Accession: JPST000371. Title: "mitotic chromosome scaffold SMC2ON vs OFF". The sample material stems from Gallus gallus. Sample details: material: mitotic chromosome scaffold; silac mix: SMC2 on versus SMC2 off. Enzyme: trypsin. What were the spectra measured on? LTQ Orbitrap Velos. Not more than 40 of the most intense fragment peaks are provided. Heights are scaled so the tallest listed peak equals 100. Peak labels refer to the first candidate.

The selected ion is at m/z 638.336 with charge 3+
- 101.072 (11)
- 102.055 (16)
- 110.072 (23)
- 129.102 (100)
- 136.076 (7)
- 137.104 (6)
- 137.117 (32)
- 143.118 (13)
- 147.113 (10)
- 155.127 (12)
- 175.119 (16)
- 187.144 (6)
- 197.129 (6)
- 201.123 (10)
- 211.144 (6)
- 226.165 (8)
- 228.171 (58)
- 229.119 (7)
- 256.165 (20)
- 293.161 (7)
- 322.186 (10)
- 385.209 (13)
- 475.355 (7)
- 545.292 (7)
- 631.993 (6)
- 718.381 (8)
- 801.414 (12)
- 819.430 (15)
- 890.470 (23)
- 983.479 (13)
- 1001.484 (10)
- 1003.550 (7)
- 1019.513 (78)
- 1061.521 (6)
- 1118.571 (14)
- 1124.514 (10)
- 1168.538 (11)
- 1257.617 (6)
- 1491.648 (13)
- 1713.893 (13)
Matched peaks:
- y1 +K(+8.01), 155.127
- y4 +ALK(+8.01), 475.355
- y16, 1713.893
- y1-H2O, 137.117
- b15-H2O, 1491.648
- a1, 101.072
- imm. E, 102.055
Peptide call: QAGNGR(+10.01)GEEEEATVALK(+8.01)K(+8.01) [60%] / none of these [40%]
Measured neutral mass: 1911.986 Da